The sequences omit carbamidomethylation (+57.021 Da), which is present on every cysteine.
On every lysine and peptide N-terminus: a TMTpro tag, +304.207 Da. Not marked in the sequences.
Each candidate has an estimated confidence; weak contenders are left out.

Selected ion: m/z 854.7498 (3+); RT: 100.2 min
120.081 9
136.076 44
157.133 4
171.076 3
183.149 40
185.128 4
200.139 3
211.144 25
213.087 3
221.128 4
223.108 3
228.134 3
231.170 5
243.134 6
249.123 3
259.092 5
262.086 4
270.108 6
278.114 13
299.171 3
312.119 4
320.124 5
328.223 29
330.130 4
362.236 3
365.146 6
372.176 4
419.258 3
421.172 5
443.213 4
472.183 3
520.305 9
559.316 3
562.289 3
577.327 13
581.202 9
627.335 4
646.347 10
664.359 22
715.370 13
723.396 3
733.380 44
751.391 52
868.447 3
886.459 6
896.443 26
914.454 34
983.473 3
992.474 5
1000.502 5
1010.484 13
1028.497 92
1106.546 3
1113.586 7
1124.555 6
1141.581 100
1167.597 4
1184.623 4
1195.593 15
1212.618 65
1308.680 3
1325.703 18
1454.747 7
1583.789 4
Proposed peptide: GGTGSSYNLAIEEACTFGDPIV, 99%
Mods: only the fixed ones; Molecular formula: C105[13C]7H173N25[15N]2O39S; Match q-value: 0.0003; Protein's organism: Rattus norvegicus; Observed mass: 2561.228 Da; Order not shown by the fragments: A14-D19, I21-V22
Annotation: 120.081 = F immonium, 136.076 = Y immonium, 157.133 = int. LA-28, 183.149 = int. PI-28, 185.128 = int. LA, 200.139 = int. NL-28, 211.144 = int. PI, 213.087 = int. DP, 221.128 = int. TF-28, 228.134 = int. NL, 231.170 = y(2), 243.134 = int. IE, 249.123 = int. TF, 259.092 = int. EE, 262.086 = int. CT, 270.108 = int. GDP, 278.114 = int. YN, 299.171 = int. NLA, 312.119 = int. EEA-18, 320.124 = int. FGD, 328.223 = y(3), 330.130 = int. EEA, 362.236 = b(1), 365.146 = int. SYN, 372.176 = int. IEE, 419.258 = b(2), 421.172 = int. TFGD, 443.213 = int. AIEE, 520.305 = b(3), 559.316 = b(4)-18, 577.327 = b(4), 646.347 = b(5)-18, 664.359 = b(5), 723.396 = a(6), 733.380 = b(6)-18, 751.391 = b(6), 886.459 = a(7), 896.443 = b(7)-18, 914.454 = b(7), 1000.502 = a(8), 1010.484 = b(8)-18, 1028.497 = b(8), 1113.586 = a(9), 1124.555 = b(9)-17, 1141.581 = b(9), 1184.623 = a(10), 1195.593 = b(10)-17, 1212.618 = b(10), 1308.680 = b(11)-17, 1325.703 = b(11), 1454.747 = b(12), 1583.789 = b(13)

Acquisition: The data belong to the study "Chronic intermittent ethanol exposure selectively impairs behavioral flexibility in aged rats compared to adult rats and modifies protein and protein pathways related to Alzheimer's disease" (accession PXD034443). The sample under study is from Rattus norvegicus. Experimental condition: material: hippocampus; time: young adult (8 weeks old at start); tmt mix: ethanol gavage and water gavage rats; fraction: 15. Peptides were generated by digestion with trypsin. Acquisition instrument: Q Exactive HF.